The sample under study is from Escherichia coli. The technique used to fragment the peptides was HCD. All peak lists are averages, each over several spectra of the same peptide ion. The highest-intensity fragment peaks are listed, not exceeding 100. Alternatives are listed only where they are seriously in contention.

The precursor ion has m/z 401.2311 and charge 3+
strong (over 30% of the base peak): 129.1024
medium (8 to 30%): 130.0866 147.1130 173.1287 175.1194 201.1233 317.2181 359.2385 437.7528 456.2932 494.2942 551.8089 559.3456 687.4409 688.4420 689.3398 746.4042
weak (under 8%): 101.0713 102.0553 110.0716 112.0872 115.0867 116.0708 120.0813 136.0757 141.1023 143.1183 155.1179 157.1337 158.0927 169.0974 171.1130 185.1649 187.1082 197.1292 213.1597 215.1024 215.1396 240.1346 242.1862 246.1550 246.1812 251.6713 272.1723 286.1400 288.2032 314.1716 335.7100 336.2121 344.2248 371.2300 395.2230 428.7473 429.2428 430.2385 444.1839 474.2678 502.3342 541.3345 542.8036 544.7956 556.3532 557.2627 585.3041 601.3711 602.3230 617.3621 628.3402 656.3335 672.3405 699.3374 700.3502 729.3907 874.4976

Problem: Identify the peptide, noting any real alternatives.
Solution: VDLKEDGKGLK (firm, 99%)

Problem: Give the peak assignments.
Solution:
mz,ion
102.0553,imm E
129.1024,y1-H2O
130.0866,y1-NH3
147.1130,y1
187.1082,a2
215.1024,b2
242.1862,y2-H2O
251.6713,y5++
317.2181,y3
371.2300,internal-LKE
395.2230,precursor-H2O+++
428.7473,y8-H2O++
429.2428,y8-NH3++
437.7528,y8++
494.2942,y9++
502.3342,y5
542.8036,y10-H2O++
551.8089,y10++
617.3621,y6
700.3502,b6
746.4042,y7
874.4976,y8

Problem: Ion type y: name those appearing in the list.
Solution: y1, y3, y5, y6, y7, y8, y9 and y10.

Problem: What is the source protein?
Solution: Dye-decolorizing peroxidase YfeX (yfeX, P76536), residues 219 to 229.

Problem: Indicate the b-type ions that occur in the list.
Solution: b2 and b6.